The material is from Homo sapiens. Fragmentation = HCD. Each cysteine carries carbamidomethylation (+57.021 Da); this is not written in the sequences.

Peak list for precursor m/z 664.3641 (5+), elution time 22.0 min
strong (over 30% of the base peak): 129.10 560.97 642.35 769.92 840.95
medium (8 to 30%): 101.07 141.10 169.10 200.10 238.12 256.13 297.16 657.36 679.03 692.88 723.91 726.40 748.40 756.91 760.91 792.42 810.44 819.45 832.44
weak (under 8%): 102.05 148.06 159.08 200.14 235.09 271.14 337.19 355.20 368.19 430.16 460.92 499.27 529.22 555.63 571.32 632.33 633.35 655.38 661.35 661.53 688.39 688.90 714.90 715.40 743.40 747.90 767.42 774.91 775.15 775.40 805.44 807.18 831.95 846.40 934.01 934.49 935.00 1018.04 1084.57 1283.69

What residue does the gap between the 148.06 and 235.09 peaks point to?
Gap: 87.03 | Match: serine (S) | Residue mass: 87.03

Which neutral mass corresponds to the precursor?
Evaluating 5 × (m/z − 1.00728) gives 3316.784 Da.

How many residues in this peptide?
The peptide has 33 residues.

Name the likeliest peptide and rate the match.
AKAKDQTKAQAAAPASVPAQAPKRTQAPTKASE
Match confidence: 99%
Also possible: -

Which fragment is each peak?
101.07 → Q immonium
102.05 → E immonium
141.10 → int. AP-CO
148.06 → y1
159.08 → int. AS
169.10 → int. AP
200.10 → int. AQ
200.14 → b2
235.09 → y2
238.12 → int. PAS-H2O
256.13 → int. PAS
271.14 → int. AQA
297.16 → int. PAQ
355.20 → int. PASV
368.19 → int. PAQA
460.92 → b14+++
560.97 → y16+++
571.32 → b11++
632.33 → y6
633.35 → b13-H2O++
642.35 → b6
657.36 → y12++
679.03 → y20+++
692.88 → y13++
726.40 → b15++
743.40 → b7
747.90 → y14-H2O++
748.40 → y14-NH3++
756.91 → y14++
760.91 → b16-H2O++
769.92 → b16++
792.42 → y15++
810.44 → b17-H2O++
819.45 → b17++
831.95 → y16-H2O++
832.44 → y16-NH3++
840.95 → y16++
934.01 → y18++

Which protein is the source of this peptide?
Large ribosomal subunit protein eL29 (RPL29, P47914), residues 127 to 159.

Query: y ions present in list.
y1, y2, y6, y12, y13, y14, y15, y16, y18 and y20.